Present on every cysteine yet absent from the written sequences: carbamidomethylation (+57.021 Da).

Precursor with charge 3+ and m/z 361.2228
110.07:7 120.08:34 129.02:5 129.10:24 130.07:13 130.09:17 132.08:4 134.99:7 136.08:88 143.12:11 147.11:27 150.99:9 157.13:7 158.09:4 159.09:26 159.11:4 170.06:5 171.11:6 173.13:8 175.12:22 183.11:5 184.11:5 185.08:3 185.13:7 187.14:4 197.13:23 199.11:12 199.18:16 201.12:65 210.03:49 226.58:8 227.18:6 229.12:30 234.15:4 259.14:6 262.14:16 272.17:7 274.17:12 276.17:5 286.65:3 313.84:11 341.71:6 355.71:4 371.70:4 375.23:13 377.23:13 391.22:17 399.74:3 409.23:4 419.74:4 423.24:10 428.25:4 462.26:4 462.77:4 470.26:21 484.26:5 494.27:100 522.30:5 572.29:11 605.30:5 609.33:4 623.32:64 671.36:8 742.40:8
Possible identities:
- LLLAVYHPR | confident
Formula: C52H84N14O11; Error: +2.0 ppm; Share of listed intensity explained: 22%; Backbone bonds with an ion: 7 of 8; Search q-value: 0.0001; Precursor neutral mass: 1080.647 Da; Stretches of unproven order: none
Marked peaks: [(110.07, "Imm-H"), (136.08, "Imm-Y"), (158.09, "y(1)-NH3"), (175.12, "y(1)"), (199.18, "a(2)"), (227.18, "b(2)"), (272.17, "y(2)"), (286.65, "y(4)++"), (371.70, "y(6)++"), (391.22, "y(3)-H2O"), (409.23, "y(3)"), (419.74, "y(7)-NH3++"), (428.25, "y(7)++"), (572.29, "y(4)"), (671.36, "y(5)"), (742.40, "y(6)")]

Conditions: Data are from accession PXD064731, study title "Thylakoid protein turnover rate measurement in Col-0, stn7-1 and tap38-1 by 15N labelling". Sample origin: Arabidopsis thaliana. The study asks how state transitions affect thylakoid protein turnover in Arabidopsis. In vivo 15N labelling was used to measure turnover rates in wild type Col-0 and in stn7-1 and tap38-1 knockout mutants, which are locked in State I and State II respectively. Only two wild-type runs, at labelling time points T0 and T1, are present here. Sample conditions: strain: Col-0; genotype: wild type; treatment: 15N metabolic labelling. Digestion: trypsin. Instrument = Orbitrap Exploris 240; fragmentation = HCD.